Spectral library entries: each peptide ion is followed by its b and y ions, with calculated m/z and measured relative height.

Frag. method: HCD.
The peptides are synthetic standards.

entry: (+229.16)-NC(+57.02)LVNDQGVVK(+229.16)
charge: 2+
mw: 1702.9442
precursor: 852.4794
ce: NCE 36
masses: [344.2131, 376.2757, 475.3441, 504.2438, 574.4125, 617.3278, 631.4340, 716.3962, 759.4926, 830.4392, 874.5195, 945.4661, 988.5625, 1073.5247, 1087.6309, 1130.5461, 1200.7150, 1229.6146, 1328.6830, 1360.7456]
heights: [350, 1000, 580, 540, 110, 700, 380, 610, 590, 320, 200, 900, 530, 220, 260, 340, 110, 360, 200, 80]
label: ["b1", "y1", "y2", "b2", "y3", "b3", "y4", "b4", "y5", "b5", "y6", "b6", "y7", "b7", "y8", "b8", "y9", "b9", "b10", "y10"]

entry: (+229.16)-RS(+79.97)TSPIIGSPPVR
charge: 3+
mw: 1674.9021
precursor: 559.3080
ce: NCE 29
masses: [175.1190, 193.6393, 234.6501, 274.1874, 277.1385, 327.6623, 363.2189, 371.1783, 371.2401, 419.7047, 468.2929, 476.2467, 511.8033, 532.7888, 555.3250, 561.2995, 604.8156, 612.3464, 725.4304, 741.3494, 751.4025, 838.5145, 935.5673, 951.4862, 1022.5993, 1123.6470]
heights: [290, 40, 90, 10, 280, 60, 20, 590, 70, 80, 610, 780, 120, 530, 230, 110, 70, 1000, 690, 70, 40, 90, 770, 40, 50, 60]
label: ["y1", "b1++", "y4++", "y2", "b2++", "b3++", "y7++", "b4++", "y3", "b5++", "y4", "b6++", "y10++", "b7++", "y5", "b8++", "b9++", "y6", "y7", "b4", "b12++", "y8", "y9", "b6", "y10", "y11"]

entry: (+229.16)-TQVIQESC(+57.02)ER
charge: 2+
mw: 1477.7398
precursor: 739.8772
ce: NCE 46
masses: [175.1190, 304.1616, 331.2179, 459.2765, 464.1922, 551.2242, 558.3448, 671.4290, 680.2668, 799.4875, 808.3254, 921.4095, 928.5301, 1015.5621, 1020.4778, 1148.5365, 1304.6354]
heights: [710, 160, 420, 1000, 80, 340, 850, 330, 80, 130, 80, 100, 50, 20, 60, 30, 30]
label: ["y1", "y2", "b1", "b2", "y3", "y4", "b3", "b4", "y5", "b5", "y6", "y7", "b6", "b7", "y8", "y9", "b9"]

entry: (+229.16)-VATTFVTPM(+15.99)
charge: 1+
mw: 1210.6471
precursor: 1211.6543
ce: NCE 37
masses: [166.0532, 263.1060, 329.2386, 364.1537, 400.2757, 501.3234, 602.3711, 749.4395, 848.5079, 949.5556]
heights: [50, 230, 570, 40, 540, 590, 1000, 930, 450, 140]
label: ["y1", "y2", "b1", "y3", "b2", "b3", "b4", "b5", "b6", "b7"]

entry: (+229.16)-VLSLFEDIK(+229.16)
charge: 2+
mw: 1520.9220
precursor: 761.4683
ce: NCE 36
masses: [329.2386, 376.2757, 442.3227, 489.3598, 529.3547, 604.3867, 642.4388, 733.4293, 789.5072, 880.4977, 918.5498, 993.5818, 1033.5768, 1080.6139, 1146.6608, 1193.6979]
heights: [790, 570, 480, 1000, 400, 240, 280, 250, 180, 330, 170, 160, 690, 320, 130, 430]
label: ["b1", "y1", "b2", "y2", "b3", "y3", "b4", "y4", "b5", "y5", "b6", "y6", "b7", "y7", "b8", "y8"]

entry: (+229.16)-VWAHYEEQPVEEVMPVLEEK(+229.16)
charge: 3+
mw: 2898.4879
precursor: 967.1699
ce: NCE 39
masses: [329.2386, 362.2106, 376.2757, 443.7423, 472.2867, 505.3183, 508.2636, 515.3179, 572.7849, 586.3550, 634.3609, 636.8141, 685.3406, 723.4139, 734.8748, 747.4450, 799.3961, 846.5134, 863.9174, 886.4773, 913.4515, 943.5662, 1015.5199, 1074.6067, 1144.5625, 1173.6750, 1272.6211, 1302.7177, 1431.7603, 1627.8815]
heights: [150, 430, 400, 200, 50, 370, 510, 180, 550, 510, 340, 1000, 210, 480, 120, 420, 140, 110, 150, 180, 20, 910, 160, 230, 180, 60, 310, 30, 30, 20]
label: ["b1", "b4++", "y1", "b5++", "y6++", "y2", "b6++", "b2", "b7++", "b3", "y3", "b8++", "b9++", "b4", "b10++", "y4", "b11++", "y5", "b12++", "b5", "b13++", "y6", "b6", "y7", "b7", "y8", "b8", "y9", "y10", "y12"]

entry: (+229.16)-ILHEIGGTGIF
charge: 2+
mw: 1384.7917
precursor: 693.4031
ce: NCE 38
masses: [166.0863, 279.1703, 343.2543, 418.2656, 446.7763, 456.3383, 475.2870, 525.8109, 554.3217, 593.3973, 722.4398, 835.5239, 892.5453, 949.5668, 1107.6360]
heights: [222, 111, 500, 639, 639, 833, 639, 222, 722, 750, 1000, 250, 139, 83, 111]
label: ["y1", "y2", "b1", "b5++", "b6++", "b2", "b7++", "b8++", "b9++", "b3", "b4", "b5", "b6", "b7", "b9"]

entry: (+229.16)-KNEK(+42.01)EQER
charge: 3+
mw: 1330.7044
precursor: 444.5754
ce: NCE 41
masses: [175.1190, 304.1616, 432.2201, 472.3081, 561.2627, 601.3507, 731.3682, 860.4108]
heights: [1000, 170, 390, 440, 780, 460, 180, 120]
label: ["y1", "y2", "y3", "b2", "y4", "b3", "y5", "y6"]

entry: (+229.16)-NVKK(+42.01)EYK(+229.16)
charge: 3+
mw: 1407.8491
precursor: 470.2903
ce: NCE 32
masses: [270.1732, 286.1919, 371.2447, 376.2757, 419.7472, 435.7660, 517.2976, 539.3391, 571.3765, 668.3817, 741.4821, 838.4872]
heights: [30, 50, 100, 420, 70, 60, 10, 1000, 260, 440, 10, 140]
label: ["y2++", "b3++", "b4++", "y1", "y4++", "b5++", "b6++", "y2", "b3", "y3", "b4", "y4"]

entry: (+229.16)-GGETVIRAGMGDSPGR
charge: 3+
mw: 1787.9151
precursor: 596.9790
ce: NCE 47
masses: [165.1002, 175.1190, 232.1404, 287.1917, 329.1932, 344.2131, 416.2252, 471.7821, 473.2557, 535.8114, 574.3034, 588.2736, 608.3168, 629.8424, 658.8406, 673.3718, 687.3559, 719.3141, 776.3356, 779.3983, 786.4559, 847.3727]
heights: [10, 750, 60, 70, 230, 130, 1000, 50, 490, 30, 730, 120, 10, 50, 10, 420, 270, 40, 110, 10, 90, 140]
label: ["y3++", "y1", "y2", "b1", "y3", "b2", "y4", "b7++", "b3", "b9++", "b4", "y6", "y12++", "b11++", "y13++", "b5", "b12++", "y7", "y8", "b14++", "b6", "y9"]

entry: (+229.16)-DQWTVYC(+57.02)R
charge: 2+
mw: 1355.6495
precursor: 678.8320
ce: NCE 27
masses: [175.1190, 335.1496, 345.1971, 473.2557, 498.2129, 597.2814, 659.3350, 698.3290, 760.3827, 859.4511, 884.4083, 1012.4669, 1022.5145, 1182.5452]
heights: [610, 120, 1000, 390, 200, 160, 310, 310, 460, 710, 210, 430, 310, 170]
label: ["y1", "y2", "b1", "b2", "y3", "y4", "b3", "y5", "b4", "b5", "y6", "y7", "b6", "b7"]

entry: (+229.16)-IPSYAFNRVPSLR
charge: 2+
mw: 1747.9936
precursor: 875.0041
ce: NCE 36
masses: [175.1190, 288.2030, 343.2543, 472.2878, 527.3391, 571.3562, 589.8296, 690.4024, 703.8806, 727.4573, 731.4062, 761.4395, 787.9482, 908.5079, 1178.6520, 1406.7539]
heights: [304, 43, 1000, 196, 22, 109, 43, 43, 348, 43, 22, 65, 65, 43, 43, 174]
label: ["y1", "y2", "b1", "y4", "b3", "y5", "b8++", "b4", "y12++", "y6", "b11++", "b5", "b12++", "b6", "b8", "y12"]